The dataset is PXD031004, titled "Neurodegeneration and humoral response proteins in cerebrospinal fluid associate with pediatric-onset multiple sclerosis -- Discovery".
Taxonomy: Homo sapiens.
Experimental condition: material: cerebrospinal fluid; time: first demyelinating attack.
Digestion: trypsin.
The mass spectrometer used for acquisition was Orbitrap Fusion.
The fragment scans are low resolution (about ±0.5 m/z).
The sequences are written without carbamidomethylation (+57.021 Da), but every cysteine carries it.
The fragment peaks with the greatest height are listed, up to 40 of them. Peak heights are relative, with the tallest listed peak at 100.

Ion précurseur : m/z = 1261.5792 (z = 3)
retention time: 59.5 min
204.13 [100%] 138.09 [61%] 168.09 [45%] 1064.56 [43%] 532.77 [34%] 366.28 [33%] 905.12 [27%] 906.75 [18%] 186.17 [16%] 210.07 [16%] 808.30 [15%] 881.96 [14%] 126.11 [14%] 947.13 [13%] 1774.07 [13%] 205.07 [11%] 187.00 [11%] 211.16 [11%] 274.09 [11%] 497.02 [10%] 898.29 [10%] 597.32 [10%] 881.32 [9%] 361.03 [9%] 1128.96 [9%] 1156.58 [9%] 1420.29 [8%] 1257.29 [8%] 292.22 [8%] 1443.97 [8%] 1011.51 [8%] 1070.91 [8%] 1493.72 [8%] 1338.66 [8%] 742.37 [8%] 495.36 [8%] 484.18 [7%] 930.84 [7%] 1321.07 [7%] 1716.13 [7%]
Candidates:
  FPGIRPEEEAYGEDGNPLPDFDGSEPPGAGSPASAPR 0.60
Assigned peaks:
274.09 → a3
532.77 → y12 2+
597.32 → y13 2+
742.37 → y8
881.32 → b16 2+
906.75 → y19 2+
1011.51 → y21 2+
1064.56 → y12
1321.07 → y27-NH3 2+
1420.29 → y29-H2O 2+
1493.72 → y30 2+